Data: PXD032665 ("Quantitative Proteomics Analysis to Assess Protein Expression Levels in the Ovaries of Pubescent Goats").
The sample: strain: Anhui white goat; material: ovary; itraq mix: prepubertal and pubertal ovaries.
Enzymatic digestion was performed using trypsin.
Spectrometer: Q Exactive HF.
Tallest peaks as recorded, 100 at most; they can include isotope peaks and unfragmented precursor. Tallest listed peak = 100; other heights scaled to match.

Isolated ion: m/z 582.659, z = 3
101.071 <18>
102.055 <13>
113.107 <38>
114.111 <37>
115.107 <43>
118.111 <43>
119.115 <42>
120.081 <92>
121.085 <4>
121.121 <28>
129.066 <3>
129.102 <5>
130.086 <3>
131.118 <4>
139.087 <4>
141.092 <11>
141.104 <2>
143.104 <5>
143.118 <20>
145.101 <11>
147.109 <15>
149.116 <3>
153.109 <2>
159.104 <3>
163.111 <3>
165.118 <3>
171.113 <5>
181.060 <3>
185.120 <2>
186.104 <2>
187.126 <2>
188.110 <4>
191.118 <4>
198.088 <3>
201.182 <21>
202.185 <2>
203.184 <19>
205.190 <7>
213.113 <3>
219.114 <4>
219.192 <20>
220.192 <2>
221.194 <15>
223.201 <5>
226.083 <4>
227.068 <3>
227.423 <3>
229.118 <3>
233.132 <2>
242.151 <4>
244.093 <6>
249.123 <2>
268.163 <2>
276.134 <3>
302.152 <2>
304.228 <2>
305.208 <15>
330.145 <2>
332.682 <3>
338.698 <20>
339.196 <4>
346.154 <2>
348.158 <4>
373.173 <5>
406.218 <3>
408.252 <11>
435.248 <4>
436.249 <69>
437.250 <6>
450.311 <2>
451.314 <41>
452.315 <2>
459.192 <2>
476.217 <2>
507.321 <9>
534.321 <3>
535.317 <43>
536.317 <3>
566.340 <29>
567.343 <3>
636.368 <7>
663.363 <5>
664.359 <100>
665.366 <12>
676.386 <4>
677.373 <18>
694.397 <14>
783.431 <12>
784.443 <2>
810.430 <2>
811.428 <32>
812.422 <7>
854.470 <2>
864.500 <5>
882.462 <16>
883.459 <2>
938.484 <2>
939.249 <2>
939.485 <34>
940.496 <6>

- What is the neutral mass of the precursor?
  Subtract 1.00728 from the m/z and multiply the result by 3: 1744.955 Da.

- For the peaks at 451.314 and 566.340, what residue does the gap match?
  The difference is 115.026, which corresponds to aspartate (D), residue mass 115.027.

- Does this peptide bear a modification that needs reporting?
  Yes, this peptide has an iTRAQ 8-plex tag on the N-terminus and an iTRAQ 8-plex tag on K10.

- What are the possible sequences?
  (itraq8)-MVEFAGLQDK(itraq8)
Reliability: high, 99%

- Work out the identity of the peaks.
  101.07	immonium Q
102.06	immonium E
113.11	tag reporter
114.11	tag reporter
115.11	tag reporter
118.11	tag reporter
119.12	tag reporter
121.12	tag reporter
129.07	int. AG
143.12	int. GL-CO
171.11	int. GL
229.12	int. VE
244.09	int. QD
276.13	int. FAG
305.21	tag ion
338.70	y3-H2O²⁺
408.25	a1
436.25	b1
437.25	b1+i
451.31	y1
452.32	y1+i
507.32	a2
535.32	b2
536.32	b2+i
566.34	y2
567.34	y2+i
636.37	a3
664.36	b3
665.37	b3+i
676.39	y3-H2O
677.37	y3-NH3
694.40	y3
783.43	a4
811.43	b4
854.47	a5
864.50	y5
882.46	b5
883.46	b5+i
939.49	b6
940.50	b6+i

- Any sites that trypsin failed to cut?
  Missed cleavages: none.

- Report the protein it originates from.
  Catechol O-methyltransferase (A0A8C2S393), residues 252 to 261; the same sequence is also encoded elsewhere (other genes: 1).

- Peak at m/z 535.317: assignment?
  m/z 535.317 = b2; the first 2 residues (MV), charge 1+.

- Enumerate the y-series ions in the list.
  y1, y2, y3 and y5.